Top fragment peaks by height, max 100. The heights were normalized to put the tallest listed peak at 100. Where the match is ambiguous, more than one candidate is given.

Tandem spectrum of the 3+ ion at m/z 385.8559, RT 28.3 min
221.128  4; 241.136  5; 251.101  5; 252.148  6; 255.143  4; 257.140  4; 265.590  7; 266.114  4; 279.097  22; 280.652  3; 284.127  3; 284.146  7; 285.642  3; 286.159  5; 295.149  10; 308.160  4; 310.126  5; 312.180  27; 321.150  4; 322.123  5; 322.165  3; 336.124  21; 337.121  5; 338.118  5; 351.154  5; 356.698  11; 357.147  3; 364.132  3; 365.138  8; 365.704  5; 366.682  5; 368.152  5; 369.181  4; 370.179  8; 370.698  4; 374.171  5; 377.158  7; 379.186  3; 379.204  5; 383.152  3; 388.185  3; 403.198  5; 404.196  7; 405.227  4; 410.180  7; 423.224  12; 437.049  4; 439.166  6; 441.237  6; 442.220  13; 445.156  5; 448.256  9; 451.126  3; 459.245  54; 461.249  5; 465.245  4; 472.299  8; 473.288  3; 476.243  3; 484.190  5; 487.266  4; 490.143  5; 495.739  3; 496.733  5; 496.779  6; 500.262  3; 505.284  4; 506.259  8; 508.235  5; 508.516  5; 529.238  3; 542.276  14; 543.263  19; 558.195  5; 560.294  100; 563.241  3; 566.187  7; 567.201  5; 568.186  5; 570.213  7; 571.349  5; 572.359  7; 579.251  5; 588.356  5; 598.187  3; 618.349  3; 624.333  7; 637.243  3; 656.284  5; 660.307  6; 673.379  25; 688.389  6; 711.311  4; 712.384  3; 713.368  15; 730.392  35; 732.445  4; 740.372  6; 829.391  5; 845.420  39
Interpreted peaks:
560.294	y4+
459.245	y3+
845.420	y7+
730.392	y6+
312.180	y2+
673.379	y5+
279.097	int YD
543.263	y4-NH3+
713.368	y6-NH3+
542.276	y4-H2O+
442.220	y3-NH3+
423.224	y7++
356.698	y6-H2O++
295.149	y2-NH3+
441.237	y3-H2O+
251.101	int YD-CO
365.704	y6++
280.652	y4++
495.739	y8-H2O++
712.384	y6-H2O+
Sequences that fit: {"FYDGLTFHR": 0.99}
Mods: none
Precursor mass error: -4.3 ppm

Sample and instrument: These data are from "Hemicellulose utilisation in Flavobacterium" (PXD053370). Sample origin: Flavobacterium sp. F52. Recorded for this sample: material: whole cells; medium: minimal A medium with glucose. The peptides result from digestion with trypsin. Which instrument? Orbitrap Fusion.